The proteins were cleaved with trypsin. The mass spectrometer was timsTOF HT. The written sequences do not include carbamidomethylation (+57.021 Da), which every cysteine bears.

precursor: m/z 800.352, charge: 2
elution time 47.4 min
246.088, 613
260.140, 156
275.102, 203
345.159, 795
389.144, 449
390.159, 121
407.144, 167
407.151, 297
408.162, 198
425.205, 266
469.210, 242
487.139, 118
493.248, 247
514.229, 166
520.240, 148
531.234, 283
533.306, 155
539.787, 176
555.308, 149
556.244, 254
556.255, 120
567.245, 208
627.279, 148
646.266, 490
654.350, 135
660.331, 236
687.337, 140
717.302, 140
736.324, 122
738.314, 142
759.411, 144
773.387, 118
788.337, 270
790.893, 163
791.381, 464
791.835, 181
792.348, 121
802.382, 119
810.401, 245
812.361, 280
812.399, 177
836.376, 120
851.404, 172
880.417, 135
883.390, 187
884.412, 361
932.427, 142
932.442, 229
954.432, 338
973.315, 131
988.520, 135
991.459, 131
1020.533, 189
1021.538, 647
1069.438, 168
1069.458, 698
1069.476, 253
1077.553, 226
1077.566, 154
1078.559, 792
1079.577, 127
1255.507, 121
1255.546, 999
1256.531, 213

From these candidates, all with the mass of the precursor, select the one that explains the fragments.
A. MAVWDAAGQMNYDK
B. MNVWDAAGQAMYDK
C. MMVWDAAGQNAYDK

The answer is B, MNVWDAAGQAMYDK. Matching the b and y ions to the spectrum gives 1 for A, 14 for B and 1 for C.

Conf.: 0.99
Peak labels: y3+ at 425.205, y4+ at 556.244, y5+ at 627.279, y7+ at 812.361, y8+ at 883.390, y9+ at 954.432, y10+ at 1069.458, y11+ at 1255.546, b2+ at 246.088, b3+ at 345.159, b4+ at 531.234, b5+ at 646.266, b6+ at 717.302, b7+ at 788.337, y6-NH3+ at 738.314, y9-NH3++ at 469.210, precursor-NH3++ at 791.835